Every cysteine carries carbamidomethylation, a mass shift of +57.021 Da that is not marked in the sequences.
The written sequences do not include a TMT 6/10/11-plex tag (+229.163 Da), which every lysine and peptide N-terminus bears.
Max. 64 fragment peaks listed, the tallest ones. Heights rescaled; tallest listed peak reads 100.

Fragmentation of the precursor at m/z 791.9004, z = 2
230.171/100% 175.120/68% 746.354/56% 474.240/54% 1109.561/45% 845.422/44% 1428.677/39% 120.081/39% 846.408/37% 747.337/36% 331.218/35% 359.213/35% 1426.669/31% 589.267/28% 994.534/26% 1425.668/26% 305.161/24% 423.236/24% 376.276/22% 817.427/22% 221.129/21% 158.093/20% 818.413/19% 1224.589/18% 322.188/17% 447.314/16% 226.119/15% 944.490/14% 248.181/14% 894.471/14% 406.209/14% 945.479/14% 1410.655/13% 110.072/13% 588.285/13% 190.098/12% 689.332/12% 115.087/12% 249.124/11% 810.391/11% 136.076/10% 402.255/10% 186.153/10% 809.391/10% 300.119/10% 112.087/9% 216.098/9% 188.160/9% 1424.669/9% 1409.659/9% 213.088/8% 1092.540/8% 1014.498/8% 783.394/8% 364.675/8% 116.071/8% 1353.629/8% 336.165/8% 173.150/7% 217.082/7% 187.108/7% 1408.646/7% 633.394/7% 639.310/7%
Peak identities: 175.120 (y1); 322.188 (y2); 423.236 (y3); 639.310 (y5); 894.471 (y8); 1109.561 (y10); 1224.589 (y11); 359.213 (b1); 474.240 (b2); 588.285 (b3); 689.332 (b4); 746.354 (b5); 845.422 (b6); 944.490 (b7); 158.093 (y1-NH3); 305.161 (y2-NH3); 406.209 (y3-NH3); 1092.540 (y10-NH3); 1014.498 (b8-NH3); 331.218 (a1); 817.427 (a6); 783.394 (parent-NH3++); 187.108 (internal VS); 216.098 (internal NT); 217.082 (internal SQ[Deamidated]); 221.129 (internal TF-CO); 249.124 (internal TF); 112.087 (Imm-R-NH3); 120.081 (Imm-F); 230.171 (intact tag); 945.479 (b7 13C)
Assignment: EN[Deamidated]NTGVVSQ[Deamidated]TFR
Confidence: 98%
Chemical formula: C64[13C]4H108N17[15N]O25
Theoretical neutral mass: 1581.7838 Da
Cleavages seen: 10 of 11
Protein match: Ectonucleoside triphosphate diphosphohydrolase 3 (Entpd3, Q8BFW6)
Residues: 80-91
Observed mass: 1581.786 Da

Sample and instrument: Origin (species): Mus musculus. Recorded for this sample: strain: C57BL/6J; material: pancreatic islets.